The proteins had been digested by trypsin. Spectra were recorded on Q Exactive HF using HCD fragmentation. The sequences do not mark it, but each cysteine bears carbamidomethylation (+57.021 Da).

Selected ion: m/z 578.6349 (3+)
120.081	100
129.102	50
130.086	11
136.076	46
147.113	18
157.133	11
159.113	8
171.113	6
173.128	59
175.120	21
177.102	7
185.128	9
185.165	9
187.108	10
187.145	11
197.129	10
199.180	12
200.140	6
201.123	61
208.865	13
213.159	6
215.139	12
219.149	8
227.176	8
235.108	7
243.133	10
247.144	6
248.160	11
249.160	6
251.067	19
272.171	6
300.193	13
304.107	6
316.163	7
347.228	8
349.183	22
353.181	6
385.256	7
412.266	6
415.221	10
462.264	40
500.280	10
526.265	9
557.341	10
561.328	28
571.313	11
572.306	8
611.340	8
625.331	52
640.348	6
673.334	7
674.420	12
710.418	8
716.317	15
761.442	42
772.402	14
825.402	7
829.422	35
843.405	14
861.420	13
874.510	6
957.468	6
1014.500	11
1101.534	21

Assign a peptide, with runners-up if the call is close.
SLVFSVSGQGFYLSSR, probability 99%

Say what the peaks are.
  175.120 y1
  349.183 y3
  462.264 y4
  625.331 y5
  772.402 y6
  829.422 y7
  415.221 y7^2
  957.468 y8
  1014.500 y9
  1101.534 y10
  201.123 b2
  300.193 b3
  173.128 a2
  159.113 int SV-28
  185.165 int LV-28
  187.108 int SV
  213.159 int LV
  219.149 int VF-28
  235.108 int FS
  247.144 int VF
  120.081 immonium F
  136.076 immonium Y
Likely also present: KYSFFSTLSIVDVTK/3 at m/z 578.98, with y1 147.113, y2 248.160, y3 347.228, b4 526.265, y5 561.328, b5 673.334, y7 761.442, b7 861.420